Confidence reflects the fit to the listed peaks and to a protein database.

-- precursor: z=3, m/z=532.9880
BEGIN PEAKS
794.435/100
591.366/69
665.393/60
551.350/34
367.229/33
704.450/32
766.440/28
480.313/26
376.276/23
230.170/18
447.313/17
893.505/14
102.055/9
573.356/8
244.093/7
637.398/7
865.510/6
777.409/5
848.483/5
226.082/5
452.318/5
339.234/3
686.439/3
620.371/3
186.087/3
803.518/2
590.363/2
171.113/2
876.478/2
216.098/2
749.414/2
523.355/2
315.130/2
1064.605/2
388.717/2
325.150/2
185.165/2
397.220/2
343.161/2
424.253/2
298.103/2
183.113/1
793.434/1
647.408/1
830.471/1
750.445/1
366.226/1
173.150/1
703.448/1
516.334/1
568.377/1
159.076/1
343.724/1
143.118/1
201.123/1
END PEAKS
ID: (+229.16)-HIANEVLGSAK(+229.16) (high)
Formula: C65[13C]8H123N17[15N]2O20
Precursor mass error: +1.3 ppm
Share of listed intensity explained: 94%
Bond coverage: 9 of 10
Neutral mass: 1595.942 Da
Residues the ladder does not order: G8-S9
Marked peaks: 102.055 [imm(E)]; 143.118 [internal LG-CO]; 159.076 [internal SA]; 171.113 [internal LG]; 186.087 [internal AN]; 216.098 [internal GSA]; 226.082 [internal NE-H2O]; 230.170 [cleaved tag]; 244.093 [internal NE]; 315.130 [internal ANE]; 325.150 [internal NEV-H2O]; 339.234 [a1]; 343.161 [internal NEV]; 343.724 [y5-H2O++]; 367.229 [b1]; 376.276 [y1]; 388.717 [b5-H2O++]; 447.313 [y2]; 452.318 [a2]; 480.313 [b2]; 516.334 [y3-H2O]; 523.355 [a3]; 551.350 [b3]; 573.356 [y4-H2O]; 591.366 [y4]; 637.398 [a4]; 665.393 [b4]; 686.439 [y5-H2O]; 704.450 [y5]; 766.440 [a5]; 777.409 [b5-NH3]; 794.435 [b5]; 803.518 [y6]; 865.510 [a6]; 876.478 [b6-NH3]; 893.505 [b6]

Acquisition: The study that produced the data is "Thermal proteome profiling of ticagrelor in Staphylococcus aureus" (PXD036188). Sample from Staphylococcus aureus. Recorded for this sample: tmt mix: ticagrelor doses and temperatures (2D thermal proteome profiling). The protease used was trypsin. Instrument = Q Exactive.